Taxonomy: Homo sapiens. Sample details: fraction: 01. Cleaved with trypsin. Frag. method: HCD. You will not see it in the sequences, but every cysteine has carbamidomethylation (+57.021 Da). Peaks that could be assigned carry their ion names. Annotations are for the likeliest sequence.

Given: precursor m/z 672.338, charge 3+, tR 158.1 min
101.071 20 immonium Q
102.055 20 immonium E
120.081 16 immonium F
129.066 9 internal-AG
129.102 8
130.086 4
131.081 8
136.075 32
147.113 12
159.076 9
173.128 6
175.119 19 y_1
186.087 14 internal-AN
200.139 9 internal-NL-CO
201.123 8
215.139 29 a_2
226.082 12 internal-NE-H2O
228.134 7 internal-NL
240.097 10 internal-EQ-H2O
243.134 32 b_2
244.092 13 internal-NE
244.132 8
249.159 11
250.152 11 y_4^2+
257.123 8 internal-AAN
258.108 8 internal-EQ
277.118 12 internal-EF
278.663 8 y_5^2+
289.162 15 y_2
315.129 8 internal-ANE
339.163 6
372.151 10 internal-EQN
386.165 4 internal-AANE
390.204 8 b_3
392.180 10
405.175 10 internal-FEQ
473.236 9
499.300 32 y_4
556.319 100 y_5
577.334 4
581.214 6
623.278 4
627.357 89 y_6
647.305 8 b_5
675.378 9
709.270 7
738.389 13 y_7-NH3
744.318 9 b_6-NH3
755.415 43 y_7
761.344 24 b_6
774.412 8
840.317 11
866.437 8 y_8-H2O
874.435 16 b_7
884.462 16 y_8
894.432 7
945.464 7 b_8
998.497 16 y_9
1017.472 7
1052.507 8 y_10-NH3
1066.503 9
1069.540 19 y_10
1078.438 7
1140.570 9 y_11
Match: IEFEQNLAANEQAGPINR at M+1
Est. probability: 90%
Backbone bonds with an ion: 14 of 17; Species: Homo sapiens; Neutral mass: 2013.992 Da (M+1 peak); Order not shown by the fragments: I1-E2, E4-Q5, P15-I16